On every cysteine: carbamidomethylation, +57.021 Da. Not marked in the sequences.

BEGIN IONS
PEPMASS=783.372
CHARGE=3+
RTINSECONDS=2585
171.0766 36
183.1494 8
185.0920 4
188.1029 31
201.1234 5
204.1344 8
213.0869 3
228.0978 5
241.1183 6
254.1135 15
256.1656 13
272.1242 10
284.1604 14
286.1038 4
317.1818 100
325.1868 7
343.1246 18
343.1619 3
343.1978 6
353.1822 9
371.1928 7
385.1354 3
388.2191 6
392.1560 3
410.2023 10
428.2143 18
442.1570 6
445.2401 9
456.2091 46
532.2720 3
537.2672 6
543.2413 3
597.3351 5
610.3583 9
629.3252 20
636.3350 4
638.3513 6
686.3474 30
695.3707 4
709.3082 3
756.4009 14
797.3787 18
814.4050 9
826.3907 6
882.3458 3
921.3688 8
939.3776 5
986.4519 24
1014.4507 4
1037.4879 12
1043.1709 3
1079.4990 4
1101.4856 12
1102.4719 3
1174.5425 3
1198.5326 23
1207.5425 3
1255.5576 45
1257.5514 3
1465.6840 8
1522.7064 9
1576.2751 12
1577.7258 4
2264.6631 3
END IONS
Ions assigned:
  204.1344 y2 +GK
  317.1818 y3 +P[Oxidation]
  388.2191 y4 +A
  445.2401 y5 +G
  532.2720 y6 +S
  629.3252 y7 +P
  686.3474 y8 +G
  814.4050 y9 +Q
  986.4519 y11 +GD
  1101.4856 y12 +D
  1198.5326 y13 +P
  1255.5576 y14 +G
  1465.6840 y16 +PI
  1522.7064 y17 +G
  286.1038 b3 +GDP[Oxidation]
  343.1246 b4 +G
  456.2091 b5 +L
  826.3907 b9
  371.1928 y4-17
  428.2143 y5-17
  797.3787 y9-17
  709.3082 b8-18
  171.0766 internal P[Oxidation]G
  185.0920 internal PS
  201.1234 internal TV
  213.0869 internal PD
  254.1135 internal P[Oxidation]GT-18
  272.1242 internal P[Oxidation]GT
  284.1604 internal P[Oxidation]GL
  325.1868 internal GPIG
  385.1354 internal PDGD
  537.2672 internal PIGPDG
Match: GDP[Oxidation]GLP[Oxidation]GTVGPIGPDGDQGPSGAP[Oxidation]GK
Confidence: 0.70
Measured neutral mass: 2347.094 Da

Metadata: Sample source (organism): Schistosoma mansoni. Proteolysis: trypsin.